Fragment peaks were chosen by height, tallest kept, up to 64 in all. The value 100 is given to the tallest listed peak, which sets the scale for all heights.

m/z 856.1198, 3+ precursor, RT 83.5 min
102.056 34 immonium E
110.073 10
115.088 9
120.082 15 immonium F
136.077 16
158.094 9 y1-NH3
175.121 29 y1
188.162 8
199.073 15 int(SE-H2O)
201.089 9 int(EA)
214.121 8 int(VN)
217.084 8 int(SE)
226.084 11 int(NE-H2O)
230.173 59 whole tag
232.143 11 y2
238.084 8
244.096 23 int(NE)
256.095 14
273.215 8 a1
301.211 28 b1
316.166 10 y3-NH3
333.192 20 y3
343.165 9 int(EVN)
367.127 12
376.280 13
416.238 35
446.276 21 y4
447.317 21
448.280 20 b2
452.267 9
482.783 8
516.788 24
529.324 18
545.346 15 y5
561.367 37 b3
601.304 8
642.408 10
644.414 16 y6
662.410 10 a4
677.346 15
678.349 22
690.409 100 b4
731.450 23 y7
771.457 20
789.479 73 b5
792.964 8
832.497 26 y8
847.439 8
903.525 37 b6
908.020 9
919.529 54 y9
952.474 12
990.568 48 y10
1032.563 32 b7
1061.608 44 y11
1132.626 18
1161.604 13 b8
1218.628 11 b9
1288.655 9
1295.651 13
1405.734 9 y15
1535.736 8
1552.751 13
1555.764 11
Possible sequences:
- (tmt)-AFLEVNEEGSEAAASTSVVITGR	very strong, 99%
Formula: C107[13C]4H181N28[15N]O40; Monoisotopic mass: 2565.3125 Da; Precursor mass error: +9.8 ppm; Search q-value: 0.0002; Protein: Antithrombin-III (Serpinc1, P32261); Protein positions: 404-426; Neutral mass: 2565.338 Da; Order taken from the database: S10-A12

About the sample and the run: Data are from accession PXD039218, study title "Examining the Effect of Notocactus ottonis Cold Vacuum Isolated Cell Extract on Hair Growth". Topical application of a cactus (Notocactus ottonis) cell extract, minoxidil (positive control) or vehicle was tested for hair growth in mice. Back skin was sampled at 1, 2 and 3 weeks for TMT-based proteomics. Conditions of this sample: organism: Mus musculus; material: skin; treatment: vehicle (propylene glycol, ethanol, water); time: 1 week; fraction: 4. Cleaved with trypsin. The mass spectrometer used was Q Exactive, with HCD as the fragmentation method.